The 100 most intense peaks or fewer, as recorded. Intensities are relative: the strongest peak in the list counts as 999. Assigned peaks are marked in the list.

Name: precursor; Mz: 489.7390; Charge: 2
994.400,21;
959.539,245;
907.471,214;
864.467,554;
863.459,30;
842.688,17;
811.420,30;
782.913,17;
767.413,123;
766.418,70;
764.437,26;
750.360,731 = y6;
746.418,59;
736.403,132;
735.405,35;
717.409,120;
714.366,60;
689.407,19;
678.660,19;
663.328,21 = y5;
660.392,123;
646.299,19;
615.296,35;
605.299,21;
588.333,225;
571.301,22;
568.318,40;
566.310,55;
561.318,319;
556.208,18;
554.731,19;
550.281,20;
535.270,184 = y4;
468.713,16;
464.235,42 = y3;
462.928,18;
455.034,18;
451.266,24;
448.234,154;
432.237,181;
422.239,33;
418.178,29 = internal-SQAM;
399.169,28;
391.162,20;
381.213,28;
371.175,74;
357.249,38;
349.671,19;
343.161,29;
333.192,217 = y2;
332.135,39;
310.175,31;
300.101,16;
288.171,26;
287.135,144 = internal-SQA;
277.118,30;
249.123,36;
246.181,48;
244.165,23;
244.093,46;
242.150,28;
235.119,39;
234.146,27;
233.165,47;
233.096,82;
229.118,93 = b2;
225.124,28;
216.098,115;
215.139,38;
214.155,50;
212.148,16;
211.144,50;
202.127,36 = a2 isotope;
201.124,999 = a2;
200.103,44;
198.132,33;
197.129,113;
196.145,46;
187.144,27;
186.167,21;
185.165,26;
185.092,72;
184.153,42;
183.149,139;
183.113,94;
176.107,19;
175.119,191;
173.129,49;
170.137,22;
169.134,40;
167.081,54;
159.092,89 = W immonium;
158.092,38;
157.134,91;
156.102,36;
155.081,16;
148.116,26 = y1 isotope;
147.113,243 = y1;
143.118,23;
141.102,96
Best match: DLSQAMWK
Conf.: 99%
Modifications: none
Mass error: -0.6 ppm
Intensity explained: 34%
Source protein: Unconventional myosin-Ib (Myo1b, P46735)
Location: 537-544
Taxon: Mus musculus
Neutral mass: 977.463 Da
Stretches of unproven order: D1-L2

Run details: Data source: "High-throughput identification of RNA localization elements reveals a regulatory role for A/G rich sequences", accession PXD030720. Source organism: Mus musculus. Protein cleavage by trypsin. The mass spectrometer used for acquisition was Q Exactive HF. Note that fragments of known charge are reported as if singly charged.